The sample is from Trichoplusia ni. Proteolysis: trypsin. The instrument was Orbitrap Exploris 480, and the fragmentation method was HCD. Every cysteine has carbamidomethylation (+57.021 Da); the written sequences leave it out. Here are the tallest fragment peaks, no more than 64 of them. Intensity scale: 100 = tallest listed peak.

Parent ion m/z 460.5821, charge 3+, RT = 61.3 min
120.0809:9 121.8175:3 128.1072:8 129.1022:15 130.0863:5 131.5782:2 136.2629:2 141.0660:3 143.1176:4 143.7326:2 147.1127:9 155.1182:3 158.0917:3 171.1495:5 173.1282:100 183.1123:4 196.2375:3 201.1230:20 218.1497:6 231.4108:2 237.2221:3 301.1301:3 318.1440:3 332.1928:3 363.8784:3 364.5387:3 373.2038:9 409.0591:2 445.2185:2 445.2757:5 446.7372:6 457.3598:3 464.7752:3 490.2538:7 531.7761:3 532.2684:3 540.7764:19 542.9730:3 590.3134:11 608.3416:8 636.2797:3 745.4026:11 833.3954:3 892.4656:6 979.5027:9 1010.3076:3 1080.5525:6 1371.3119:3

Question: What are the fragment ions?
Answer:
  120.0809 imm F
  129.1022 y1-H2O
  130.0863 y1-NH3
  147.1127 y1
  173.1282 a2
  183.1123 b2-H2O
  201.1230 b2
  218.1497 y2
  301.1301 int. HY
  332.1928 y3
  373.2038 y6 2+
  445.2757 y4
  446.7372 y7 2+
  490.2538 y8 2+
  531.7761 y9-H2O 2+
  532.2684 y9-NH3 2+
  540.7764 y9 2+
  590.3134 y10 2+
  608.3416 y5
  745.4026 y6
  892.4656 y7
  979.5027 y8
  1080.5525 y9

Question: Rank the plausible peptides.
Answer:
1. TVVTSFHYLNAK (confidence 99%)